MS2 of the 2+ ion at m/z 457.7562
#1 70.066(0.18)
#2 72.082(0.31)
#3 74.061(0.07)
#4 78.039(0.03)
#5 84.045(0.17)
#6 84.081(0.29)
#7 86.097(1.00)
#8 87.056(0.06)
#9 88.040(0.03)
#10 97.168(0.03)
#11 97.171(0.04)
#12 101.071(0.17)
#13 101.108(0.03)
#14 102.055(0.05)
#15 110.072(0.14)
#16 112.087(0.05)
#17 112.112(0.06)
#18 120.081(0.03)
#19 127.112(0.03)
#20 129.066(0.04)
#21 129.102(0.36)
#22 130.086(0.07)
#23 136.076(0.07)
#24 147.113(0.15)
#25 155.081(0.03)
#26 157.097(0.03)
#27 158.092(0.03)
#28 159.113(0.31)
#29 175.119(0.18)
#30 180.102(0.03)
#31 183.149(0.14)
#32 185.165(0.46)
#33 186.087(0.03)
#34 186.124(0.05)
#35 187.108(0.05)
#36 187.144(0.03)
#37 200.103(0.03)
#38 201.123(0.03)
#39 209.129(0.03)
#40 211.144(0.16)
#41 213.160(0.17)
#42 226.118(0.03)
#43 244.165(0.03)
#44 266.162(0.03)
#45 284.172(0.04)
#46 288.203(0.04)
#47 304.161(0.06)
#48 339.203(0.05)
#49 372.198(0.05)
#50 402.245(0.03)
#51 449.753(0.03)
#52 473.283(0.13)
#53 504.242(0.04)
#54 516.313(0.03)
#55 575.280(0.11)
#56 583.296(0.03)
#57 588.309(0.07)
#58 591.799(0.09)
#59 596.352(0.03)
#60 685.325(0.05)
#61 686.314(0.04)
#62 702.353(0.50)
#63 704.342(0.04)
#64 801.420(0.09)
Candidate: IVNDALNR
Est. probability: 99%
Modifications: none
Chemical formula: C38H67N13O13
Calculated monoisotopic mass: 913.4981 Da
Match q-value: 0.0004
From protein: Survival of motor neuron-related-splicing factor 30 (Tdrd3, Q9VUH8)
Location: 34-41
Order taken from the database: L6-N7
Assignments:
#1 70.066(0.18) n/a
#2 72.082(0.31) V immonium
#3 74.061(0.07) n/a
#4 78.039(0.03) n/a
#5 84.045(0.17) n/a
#6 84.081(0.29) n/a
#7 86.097(1.00) L/I immonium
#8 87.056(0.06) N immonium
#9 88.040(0.03) D immonium
#10 97.168(0.03) n/a
#11 97.171(0.04) n/a
#12 101.071(0.17) n/a
#13 101.108(0.03) n/a
#14 102.055(0.05) n/a
#15 110.072(0.14) n/a
#16 112.087(0.05) R-NH3 immonium
#17 112.112(0.06) n/a
#18 120.081(0.03) n/a
#19 127.112(0.03) n/a
#20 129.066(0.04) n/a
#21 129.102(0.36) n/a
#22 130.086(0.07) n/a
#23 136.076(0.07) n/a
#24 147.113(0.15) n/a
#25 155.081(0.03) n/a
#26 157.097(0.03) n/a
#27 158.092(0.03) y1-NH3
#28 159.113(0.31) n/a
#29 175.119(0.18) y1
#30 180.102(0.03) n/a
#31 183.149(0.14) n/a
#32 185.165(0.46) a2
#33 186.087(0.03) n/a
#34 186.124(0.05) n/a
#35 187.108(0.05) n/a
#36 187.144(0.03) n/a
#37 200.103(0.03) n/a
#38 201.123(0.03) n/a
#39 209.129(0.03) n/a
#40 211.144(0.16) n/a
#41 213.160(0.17) b2
#42 226.118(0.03) n/a
#43 244.165(0.03) n/a
#44 266.162(0.03) n/a
#45 284.172(0.04) n/a
#46 288.203(0.04) n/a
#47 304.161(0.06) n/a
#48 339.203(0.05) n/a
#49 372.198(0.05) n/a
#50 402.245(0.03) y3
#51 449.753(0.03) n/a
#52 473.283(0.13) y4
#53 504.242(0.04) n/a
#54 516.313(0.03) n/a
#55 575.280(0.11) n/a
#56 583.296(0.03) n/a
#57 588.309(0.07) y5
#58 591.799(0.09) n/a
#59 596.352(0.03) n/a
#60 685.325(0.05) y6-NH3
#61 686.314(0.04) n/a
#62 702.353(0.50) y6
#63 704.342(0.04) n/a
#64 801.420(0.09) y7

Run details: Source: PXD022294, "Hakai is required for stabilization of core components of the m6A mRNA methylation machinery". Taxon: Drosophila melanogaster. Recorded for this sample: strain: S2R+; material: cells; genotype: control knockdown (lacZ dsRNA). Digestion was done with trypsin. Fragmentation: HCD; instrument: Q Exactive Plus.